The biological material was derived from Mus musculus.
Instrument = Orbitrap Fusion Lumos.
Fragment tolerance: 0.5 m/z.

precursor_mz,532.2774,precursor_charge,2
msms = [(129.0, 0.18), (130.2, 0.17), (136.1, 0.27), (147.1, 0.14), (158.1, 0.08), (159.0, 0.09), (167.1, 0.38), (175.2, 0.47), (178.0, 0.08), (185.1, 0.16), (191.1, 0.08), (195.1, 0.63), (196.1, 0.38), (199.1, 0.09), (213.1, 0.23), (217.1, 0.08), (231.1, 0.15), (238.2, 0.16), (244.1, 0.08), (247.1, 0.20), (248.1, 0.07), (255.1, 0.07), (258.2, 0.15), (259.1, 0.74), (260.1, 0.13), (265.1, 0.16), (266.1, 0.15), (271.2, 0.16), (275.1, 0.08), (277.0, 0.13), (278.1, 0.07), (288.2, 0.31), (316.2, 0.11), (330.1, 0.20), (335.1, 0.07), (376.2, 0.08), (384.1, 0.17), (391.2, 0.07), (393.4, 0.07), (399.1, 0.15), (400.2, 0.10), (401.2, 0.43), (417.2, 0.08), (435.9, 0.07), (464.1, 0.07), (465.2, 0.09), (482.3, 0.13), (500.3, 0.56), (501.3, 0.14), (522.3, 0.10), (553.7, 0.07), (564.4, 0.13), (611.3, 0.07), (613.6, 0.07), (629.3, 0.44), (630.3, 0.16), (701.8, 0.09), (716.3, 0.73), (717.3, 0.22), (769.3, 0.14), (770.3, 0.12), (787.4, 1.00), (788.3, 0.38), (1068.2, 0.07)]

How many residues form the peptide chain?
Number of residues: 9.

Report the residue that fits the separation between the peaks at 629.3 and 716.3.
The separation is 87.0, consistent with serine (S) at residue mass 87.0.

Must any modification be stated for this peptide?
Yes: oxidation on M2.

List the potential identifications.
1. EM(+15.99)ASEVLLR (99%)

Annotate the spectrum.
158.1: y1-NH3
175.2: y1
271.2: y2-NH3
277.0: b2
288.2: y2
330.1: b3-H2O
384.1: y3-NH3
401.2: y3
417.2: b4-H2O
482.3: y4-H2O
500.3: y4
501.3: y4+i
611.3: y5-H2O
629.3: y5
630.3: y5+i
716.3: y6
717.3: y6+i
787.4: y7
788.3: y7+i

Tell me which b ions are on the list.
b2.

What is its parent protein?
DNA fragmentation factor subunit alpha (Dffa, O54786), residues 230 to 238.

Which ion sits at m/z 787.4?
m/z 787.4 = y7; the last 7 residues (ASEVLLR), charge 1+.